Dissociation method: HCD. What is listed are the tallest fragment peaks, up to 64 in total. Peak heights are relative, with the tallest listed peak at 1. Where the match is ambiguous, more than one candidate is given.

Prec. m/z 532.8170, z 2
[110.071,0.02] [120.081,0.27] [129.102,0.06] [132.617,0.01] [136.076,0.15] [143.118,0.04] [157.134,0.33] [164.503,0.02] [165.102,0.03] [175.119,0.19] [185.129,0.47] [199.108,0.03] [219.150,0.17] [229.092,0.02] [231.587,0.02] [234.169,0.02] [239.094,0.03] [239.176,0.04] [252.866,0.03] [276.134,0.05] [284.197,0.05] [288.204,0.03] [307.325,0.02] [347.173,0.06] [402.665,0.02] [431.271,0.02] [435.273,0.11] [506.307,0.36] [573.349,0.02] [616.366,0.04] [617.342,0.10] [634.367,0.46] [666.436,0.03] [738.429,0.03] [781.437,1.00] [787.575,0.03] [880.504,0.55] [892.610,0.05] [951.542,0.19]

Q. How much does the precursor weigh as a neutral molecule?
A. Computed: 1063.619 Da. Method: (m/z − 1.00728) × 2.

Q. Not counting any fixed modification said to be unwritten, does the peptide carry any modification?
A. No, nothing to report.

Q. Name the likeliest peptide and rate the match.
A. {"LAVFQAFLR": "very strong, 99%"}

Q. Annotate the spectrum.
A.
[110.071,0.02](n/a) [120.081,0.27](imm. F) [129.102,0.06](n/a) [132.617,0.01](n/a) [136.076,0.15](n/a) [143.118,0.04](n/a) [157.134,0.33](a2) [164.503,0.02](n/a) [165.102,0.03](n/a) [175.119,0.19](y1) [185.129,0.47](b2) [199.108,0.03](n/a) [219.150,0.17](n/a) [229.092,0.02](n/a) [231.587,0.02](n/a) [234.169,0.02](n/a) [239.094,0.03](n/a) [239.176,0.04](n/a) [252.866,0.03](n/a) [276.134,0.05](internal FQ) [284.197,0.05](b3) [288.204,0.03](y2) [307.325,0.02](n/a) [347.173,0.06](internal FQA) [402.665,0.02](n/a) [431.271,0.02](n/a) [435.273,0.11](y3) [506.307,0.36](y4) [573.349,0.02](n/a) [616.366,0.04](n/a) [617.342,0.10](y5-NH3) [634.367,0.46](y5) [666.436,0.03](n/a) [738.429,0.03](n/a) [781.437,1.00](y6) [787.575,0.03](n/a) [880.504,0.55](y7) [892.610,0.05](n/a) [951.542,0.19](y8)

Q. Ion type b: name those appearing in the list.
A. b2 and b3.